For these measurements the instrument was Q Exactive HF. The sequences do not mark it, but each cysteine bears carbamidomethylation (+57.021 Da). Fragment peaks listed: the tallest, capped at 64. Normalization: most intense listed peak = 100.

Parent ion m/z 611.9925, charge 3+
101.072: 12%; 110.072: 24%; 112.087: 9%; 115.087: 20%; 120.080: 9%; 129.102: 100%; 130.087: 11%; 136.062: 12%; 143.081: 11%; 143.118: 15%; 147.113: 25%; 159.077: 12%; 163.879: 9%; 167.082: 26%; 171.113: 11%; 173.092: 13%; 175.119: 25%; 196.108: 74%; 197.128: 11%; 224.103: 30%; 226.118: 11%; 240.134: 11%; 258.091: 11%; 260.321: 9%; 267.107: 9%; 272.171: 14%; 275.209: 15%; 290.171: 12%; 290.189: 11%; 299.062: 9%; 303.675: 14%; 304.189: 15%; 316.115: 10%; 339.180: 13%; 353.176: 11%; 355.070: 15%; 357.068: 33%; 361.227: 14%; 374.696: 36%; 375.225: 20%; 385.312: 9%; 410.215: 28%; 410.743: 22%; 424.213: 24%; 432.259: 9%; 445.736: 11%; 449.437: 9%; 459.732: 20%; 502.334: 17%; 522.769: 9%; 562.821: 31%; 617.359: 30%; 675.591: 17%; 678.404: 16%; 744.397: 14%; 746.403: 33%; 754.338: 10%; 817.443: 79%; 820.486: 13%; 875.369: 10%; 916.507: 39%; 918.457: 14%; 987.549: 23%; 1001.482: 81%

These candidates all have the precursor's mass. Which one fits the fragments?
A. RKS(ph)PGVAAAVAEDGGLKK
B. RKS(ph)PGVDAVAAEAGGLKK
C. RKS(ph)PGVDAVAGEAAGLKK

Pick A, RKS(ph)PGVAAAVAEDGGLKK. Totals of matched b and y ions: 12 for A, 4 for B and 3 for C.

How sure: firm
Marked peaks:
| m/z | ion |
|---|---|
| 112.087 | immonium R-NH3 |
| 129.102 | y1-H2O |
| 130.087 | y1-NH3 |
| 147.113 | y1 |
| 275.209 | y2 |
| 304.189 | b6-H3PO4++ |
| 316.115 | int. AED |
| 353.176 | b6++ |
| 375.225 | b8-H3PO4++ |
| 410.743 | b9-H3PO4++ |
| 424.213 | b8++ |
| 459.732 | b9++ |
| 502.334 | y5 |
| 617.359 | y6 |
| 678.404 | b7-H3PO4 |
| 746.403 | y7 |
| 817.443 | y8 |
| 820.486 | b9-H3PO4 |
| 916.507 | y9 |
| 918.457 | b9 |
| 987.549 | y10 |